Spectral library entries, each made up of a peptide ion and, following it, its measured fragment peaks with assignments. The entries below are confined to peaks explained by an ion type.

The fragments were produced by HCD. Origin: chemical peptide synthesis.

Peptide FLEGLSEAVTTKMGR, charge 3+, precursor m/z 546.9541
120.081(23) "immonium F"
143.118(2) "internal GL-28"
171.113(3) "internal GL"
173.128(2) "internal LS-28"
175.119(3) "y_1"
183.113(2) "internal LS-18"
201.123(4) "internal LS"
215.139(4) "internal LE-28"
233.165(44) "a_2"
243.134(4) "internal LE"
261.160(19) "b_2"
300.155(2) "internal LEG"
390.202(3) "b_3"
432.241(3) "y_8(2+)"
447.224(2) "b_4"
496.761(3) "y_9(2+)"
540.277(16) "y_10(2+)"
592.322(2) "y_5"
596.821(6) "y_11(2+)"
625.331(34) "y_12(2+)"
680.847(14) "y_13-18(2+)"
689.853(100) "y_13(2+)"
693.372(6) "y_6"
737.881(1) "y_14-17(2+)"
746.395(15) "y_14(2+)"
792.442(3) "y_7"
863.475(3) "y_8"
1079.551(3) "y_10"
Posterior probability: 0.99

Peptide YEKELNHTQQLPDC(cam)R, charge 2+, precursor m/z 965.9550
335.148(50) "y_2"
547.229(39) "y_4"
550.249(9) "b_4"
819.903(21) "y_13(2+)"
884.420(10) "y_14(2+)"
956.958(43) "parent-18(2+)"
957.450(100) "parent-17(2+)"
1017.477(12) "y_8"
1154.547(10) "y_9"
1268.591(9) "y_10"
1384.696(26) "b_11"
1596.770(23) "b_13"
1597.773(27) "b_13 13C"
Posterior probability: 0.99